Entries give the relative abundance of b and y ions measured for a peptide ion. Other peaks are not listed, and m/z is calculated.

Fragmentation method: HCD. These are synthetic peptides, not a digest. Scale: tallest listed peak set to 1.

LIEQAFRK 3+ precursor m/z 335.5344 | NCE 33
mass=147.113 height=0.550 label=y1
mass=227.175 height=0.070 label=b2
mass=261.163 height=0.090 label=y4++
mass=303.214 height=0.280 label=y2
mass=325.193 height=0.050 label=y5++
mass=450.282 height=0.500 label=y3
mass=521.319 height=1.000 label=y4
mass=649.378 height=0.960 label=y5
mass=778.421 height=0.850 label=y6

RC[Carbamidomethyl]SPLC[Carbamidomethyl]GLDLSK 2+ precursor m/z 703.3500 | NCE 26
mass=147.113 height=0.260 label=y1
mass=234.145 height=0.580 label=y2
mass=347.229 height=0.490 label=y3
mass=404.171 height=0.050 label=b3
mass=416.184 height=0.030 label=b7++
mass=462.256 height=0.160 label=y4
mass=472.726 height=0.040 label=b8++
mass=530.239 height=0.150 label=b9++
mass=586.781 height=0.040 label=b10++
mass=614.308 height=0.180 label=b5
mass=630.297 height=0.100 label=b11++
mass=632.361 height=0.120 label=y6
mass=774.339 height=0.200 label=b6
mass=792.392 height=0.090 label=y7
mass=831.360 height=0.110 label=b7
mass=944.444 height=0.220 label=b8
mass=1059.471 height=1.000 label=b9
mass=1172.555 height=0.370 label=b10
mass=1249.592 height=0.040 label=y11
mass=1259.587 height=0.340 label=b11

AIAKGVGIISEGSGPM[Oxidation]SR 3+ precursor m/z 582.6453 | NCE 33
mass=175.119 height=0.060 label=y1
mass=185.128 height=0.130 label=b2
mass=253.623 height=0.140 label=y4++
mass=256.166 height=0.030 label=b3
mass=262.151 height=0.100 label=y2
mass=282.134 height=0.120 label=y5++
mass=325.650 height=0.090 label=y6++
mass=354.161 height=0.030 label=y7++
mass=384.261 height=0.030 label=b4
mass=409.186 height=0.040 label=y3
mass=441.282 height=0.040 label=b5
mass=455.790 height=0.050 label=b10++
mass=506.239 height=0.320 label=y4
mass=540.350 height=0.120 label=b6
mass=563.261 height=0.390 label=y5
mass=597.372 height=0.370 label=b7
mass=650.293 height=0.290 label=y6
mass=707.314 height=0.930 label=y7
mass=710.456 height=1.000 label=b8
mass=823.540 height=0.190 label=b9
mass=836.357 height=0.240 label=y8
mass=910.572 height=0.050 label=b10
mass=923.389 height=0.490 label=y9
mass=1036.473 height=0.030 label=y10

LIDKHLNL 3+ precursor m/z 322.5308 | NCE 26
mass=132.102 height=0.670 label=y1
mass=227.175 height=0.280 label=b2
mass=246.145 height=0.180 label=y2
mass=304.182 height=0.230 label=b5++
mass=312.695 height=0.090 label=y5++
mass=360.724 height=0.130 label=b6++
mass=370.208 height=0.490 label=y6++
mass=417.745 height=0.240 label=b7++
mass=426.751 height=0.740 label=y7++
mass=496.288 height=0.210 label=y4
mass=607.356 height=0.530 label=b5
mass=624.383 height=0.260 label=y5
mass=720.440 height=0.180 label=b6
mass=739.410 height=1.000 label=y6